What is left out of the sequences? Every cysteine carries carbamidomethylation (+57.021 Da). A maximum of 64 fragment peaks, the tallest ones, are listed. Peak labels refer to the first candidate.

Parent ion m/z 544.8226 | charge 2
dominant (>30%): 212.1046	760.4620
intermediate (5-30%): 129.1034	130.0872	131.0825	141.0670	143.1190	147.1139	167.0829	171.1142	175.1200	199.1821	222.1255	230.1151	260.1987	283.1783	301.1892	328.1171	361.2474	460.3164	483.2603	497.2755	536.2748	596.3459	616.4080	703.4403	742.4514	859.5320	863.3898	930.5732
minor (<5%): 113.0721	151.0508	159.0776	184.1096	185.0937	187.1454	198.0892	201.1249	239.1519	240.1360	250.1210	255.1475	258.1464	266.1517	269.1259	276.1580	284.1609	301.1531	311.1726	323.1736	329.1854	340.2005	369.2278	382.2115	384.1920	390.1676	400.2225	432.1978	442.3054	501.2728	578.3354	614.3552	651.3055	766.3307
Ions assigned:
y1-18	129.10
y1-17	130.09
a2	131.08
b2-18	141.07
int. AV-28	143.12
y1	147.11
b2	159.08
int. AV	171.11
int. VT	201.12
b3-18	212.10
b3	230.12
y2	260.20
int. VGSG	301.15
a4	301.19
b4-18	311.17
b4	329.19
y3	361.25
y4-18	442.31
y4	460.32
y6	616.41
y7	703.44
y8-18	742.45
y8	760.46
y9	859.53
y10	930.57
Top candidate: GTAVGSGVVTLK
Est. probability: 99%
Alternatives: none in contention
Calculated mass: 1087.6237 Da | Mass error: +6.4 ppm | Backbone bonds with an ion: 9 of 11 | Order not fixed by the main ion series: G1-T2, G7-V8

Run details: Organism: Homo sapiens. Fragmentation = HCD.